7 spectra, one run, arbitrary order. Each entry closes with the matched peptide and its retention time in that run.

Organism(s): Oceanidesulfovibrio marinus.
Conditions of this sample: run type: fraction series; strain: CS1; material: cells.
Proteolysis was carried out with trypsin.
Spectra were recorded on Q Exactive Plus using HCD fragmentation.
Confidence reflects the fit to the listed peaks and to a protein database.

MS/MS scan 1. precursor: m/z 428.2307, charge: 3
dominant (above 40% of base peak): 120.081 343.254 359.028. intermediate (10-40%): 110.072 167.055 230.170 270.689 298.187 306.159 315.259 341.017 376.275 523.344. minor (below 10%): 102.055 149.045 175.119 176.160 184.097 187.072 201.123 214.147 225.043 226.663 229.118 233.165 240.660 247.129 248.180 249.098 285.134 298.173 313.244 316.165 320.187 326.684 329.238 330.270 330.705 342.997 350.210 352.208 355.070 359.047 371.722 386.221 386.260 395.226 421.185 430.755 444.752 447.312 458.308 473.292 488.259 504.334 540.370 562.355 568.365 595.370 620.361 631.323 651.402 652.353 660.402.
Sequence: [+229.1629]-LHDGPLDMR
Probability: 99%
Matched peaks: imm. H at 110.072 | y1 at 175.119 | whole tag at 230.170 | b2^2+ at 240.660 | b3^2+ at 298.173 | y2 at 306.159 | a1 at 315.259 | y5^2+ at 316.165 | b4^2+ at 326.684 | b1 at 343.254 | y3 at 421.185 | y5 at 631.323
Recorded at 24.5 min

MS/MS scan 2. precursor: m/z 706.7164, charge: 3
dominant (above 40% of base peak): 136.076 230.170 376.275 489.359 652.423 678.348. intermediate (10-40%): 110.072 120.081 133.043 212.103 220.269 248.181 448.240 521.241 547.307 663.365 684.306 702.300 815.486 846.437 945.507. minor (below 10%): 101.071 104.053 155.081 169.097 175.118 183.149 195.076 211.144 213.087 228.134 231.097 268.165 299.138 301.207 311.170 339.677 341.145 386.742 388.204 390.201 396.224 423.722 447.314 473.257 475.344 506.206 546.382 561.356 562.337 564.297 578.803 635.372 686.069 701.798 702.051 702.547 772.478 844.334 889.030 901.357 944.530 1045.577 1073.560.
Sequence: [+229.1629]-W[+31.9898]VMPAVQTEYYIK[+229.1629]
Probability: 90%
Matched peaks: imm. Q at 101.071 | imm. M at 104.053 | imm. Y at 136.076 | int(PA) at 169.097 | int(TE-H2O) at 213.087 | int(VQ) at 228.134 | whole tag at 230.170 | int(TE) at 231.097 | int(PAV) at 268.165 | y1 at 376.275 | int(PAVQ) at 396.224 | b1 at 448.240 | y2 at 489.359 | b2 at 547.307 | y7-NH3^2+ at 578.803 | y3 at 652.423 | y9-H2O^2+ at 663.365 | b3 at 678.348 | y4 at 815.486 | b5 at 846.437 | y5 at 944.530 | b6 at 945.507 | y6 at 1045.577 | b7 at 1073.560
Recorded at 47.1 min

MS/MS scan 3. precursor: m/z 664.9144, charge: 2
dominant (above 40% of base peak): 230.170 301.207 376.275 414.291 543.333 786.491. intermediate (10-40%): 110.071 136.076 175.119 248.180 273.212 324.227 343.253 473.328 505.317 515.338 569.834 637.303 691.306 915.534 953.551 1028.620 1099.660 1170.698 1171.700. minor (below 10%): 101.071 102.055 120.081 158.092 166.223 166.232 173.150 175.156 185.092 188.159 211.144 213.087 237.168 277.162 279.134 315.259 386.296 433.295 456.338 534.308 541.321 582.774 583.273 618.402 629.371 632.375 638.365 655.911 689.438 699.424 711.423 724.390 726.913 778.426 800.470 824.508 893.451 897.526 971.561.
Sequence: [+229.1629]-ALEPALEK[+229.1629]
Probability: 99%
Matched peaks: imm. E at 102.055 | whole tag at 230.170 | a1 at 273.212 | b1 at 301.207 | y1 at 376.275 | a2 at 386.296 | b2 at 414.291 | y2 at 505.317 | a3 at 515.338 | b3 at 543.333 | y3 at 618.402 | precursor-H2O^2+ at 655.911 | y4 at 689.438 | b5 at 711.423 | y5 at 786.491 | b6 at 824.508 | y6-H2O at 897.526 | y6 at 915.534 | b7 at 953.551 | y7 at 1028.620
Recorded at 33.3 min

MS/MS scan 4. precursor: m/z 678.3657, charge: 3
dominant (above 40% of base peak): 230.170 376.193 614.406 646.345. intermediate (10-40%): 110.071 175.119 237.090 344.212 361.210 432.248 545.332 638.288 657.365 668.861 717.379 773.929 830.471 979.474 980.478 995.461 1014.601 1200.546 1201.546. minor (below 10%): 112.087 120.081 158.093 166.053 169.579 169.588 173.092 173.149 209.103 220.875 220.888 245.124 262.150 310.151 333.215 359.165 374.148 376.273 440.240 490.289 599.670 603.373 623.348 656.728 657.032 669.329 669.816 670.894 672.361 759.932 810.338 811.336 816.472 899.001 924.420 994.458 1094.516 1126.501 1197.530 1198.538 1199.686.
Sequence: [+229.1629]-FNEEETK[+229.1629]PLLHAM[+15.9949]
Probability: 98%
Matched peaks: imm. H at 110.071 | imm. F at 120.081 | y1 at 166.053 | y2-CH4SO at 173.092 | whole tag at 230.170 | y2 at 237.090 | y3-CH4SO at 310.151 | y3 at 374.148 | precursor-CH4SO^3+ at 657.032 | precursor-CH4SO^3+ M+1 at 657.365 | b7^2+ at 668.861 | precursor-H2O^3+ at 672.361 | b9^2+ at 773.929 | b10^2+ at 830.471 | b11^2+ at 899.001
Recorded at 32.7 min

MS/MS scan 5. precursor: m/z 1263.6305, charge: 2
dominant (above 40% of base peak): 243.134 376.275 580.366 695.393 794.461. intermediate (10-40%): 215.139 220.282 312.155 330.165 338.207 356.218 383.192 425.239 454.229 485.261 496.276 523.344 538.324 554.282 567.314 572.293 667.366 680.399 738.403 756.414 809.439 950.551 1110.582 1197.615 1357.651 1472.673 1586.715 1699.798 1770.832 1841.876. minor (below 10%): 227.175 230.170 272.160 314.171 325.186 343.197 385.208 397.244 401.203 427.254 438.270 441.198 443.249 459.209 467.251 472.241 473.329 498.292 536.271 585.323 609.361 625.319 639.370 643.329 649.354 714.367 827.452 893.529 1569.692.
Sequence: EILESIAALNDC[+57.0215]SC[+57.0215]GVVDGFK[+229.1629]
Probability: 99%
Matched peaks: a2 at 215.139 | int(IL) at 227.175 | whole tag at 230.170 | b2 at 243.134 | int(SIA) at 272.160 | int(LES-H2O) at 312.155 | int(VVD) at 314.171 | int(LES) at 330.165 | b3-H2O at 338.207 | int(SIAA) at 343.197 | b3 at 356.218 | y1 at 376.275 | int(ESIA) at 401.203 | int(ILES) at 443.249 | b4-H2O at 467.251 | b4 at 485.261 | y2 at 523.344 | b5-H2O at 554.282 | b5 at 572.293 | y3 at 580.366 | b6-H2O at 667.366 | y4 at 695.393 | b7-H2O at 738.403 | b7 at 756.414 | y5 at 794.461 | b8-H2O at 809.439 | b8 at 827.452 | y6 at 893.529 | y7 at 950.551 | y8 at 1110.582 | y9 at 1197.615 | y10 at 1357.651 | y11 at 1472.673 | y12-NH3 at 1569.692 | y12 at 1586.715 | y13 at 1699.798 | y14 at 1770.832 | y15 at 1841.876
Recorded at 50.8 min

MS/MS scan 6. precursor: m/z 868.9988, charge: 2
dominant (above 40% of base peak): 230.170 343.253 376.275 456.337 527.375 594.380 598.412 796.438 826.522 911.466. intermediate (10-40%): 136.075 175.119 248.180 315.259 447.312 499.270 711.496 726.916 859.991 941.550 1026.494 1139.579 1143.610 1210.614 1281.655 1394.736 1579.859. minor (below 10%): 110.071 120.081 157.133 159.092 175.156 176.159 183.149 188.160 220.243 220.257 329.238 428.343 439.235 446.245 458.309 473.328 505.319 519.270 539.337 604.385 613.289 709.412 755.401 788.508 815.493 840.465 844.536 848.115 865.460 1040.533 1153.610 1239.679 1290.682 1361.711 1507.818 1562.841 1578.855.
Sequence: [+229.1629]-ILAAIDN[+0.9840]SDFAK[+229.1629]
Probability: 99%
Matched peaks: imm. F at 120.081 | whole tag at 230.170 | a1 at 315.259 | b1 at 343.253 | y1 at 376.275 | a2 at 428.343 | y2 at 447.312 | b2 at 456.337 | b3 at 527.375 | y3 at 594.380 | b4 at 598.412 | y4 at 709.412 | b5 at 711.496 | y5 at 796.438 | b6 at 826.522 | precursor-H2O^2+ at 859.991 | y6 at 911.466 | b7 at 941.550 | y7 at 1026.494 | y8 at 1139.579 | b9 at 1143.610 | y9 at 1210.614 | y10 at 1281.655 | b10 at 1290.682 | b11 at 1361.711 | y11 at 1394.736
Recorded at 48.2 min

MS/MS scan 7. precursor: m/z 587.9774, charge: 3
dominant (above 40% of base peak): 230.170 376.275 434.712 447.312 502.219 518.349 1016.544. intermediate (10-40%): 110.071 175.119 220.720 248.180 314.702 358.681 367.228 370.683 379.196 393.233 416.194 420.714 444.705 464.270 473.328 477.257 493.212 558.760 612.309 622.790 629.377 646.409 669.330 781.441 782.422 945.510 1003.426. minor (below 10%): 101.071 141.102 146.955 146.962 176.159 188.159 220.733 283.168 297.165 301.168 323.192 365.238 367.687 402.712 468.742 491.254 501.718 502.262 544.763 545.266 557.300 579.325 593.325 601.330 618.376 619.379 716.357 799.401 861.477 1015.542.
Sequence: [+229.1629]-AYHDN[+0.9840]GDIQAAK[+229.1629]
Probability: 95%
Matched peaks: imm. Q at 101.071 | imm. H at 110.071 | whole tag at 230.170 | b3^2+ at 301.168 | b4^2+ at 358.681 | y1 at 376.275 | b5^2+ at 416.194 | b6^2+ at 444.705 | y2 at 447.312 | b2 at 464.270 | b7-H2O^2+ at 493.212 | b7^2+ at 502.219 | y3 at 518.349 | b8^2+ at 558.760 | b3 at 601.330 | b9^2+ at 622.790 | y4-NH3 at 629.377 | y4 at 646.409 | b4 at 716.357 | b7 at 1003.426
Recorded at 17.4 min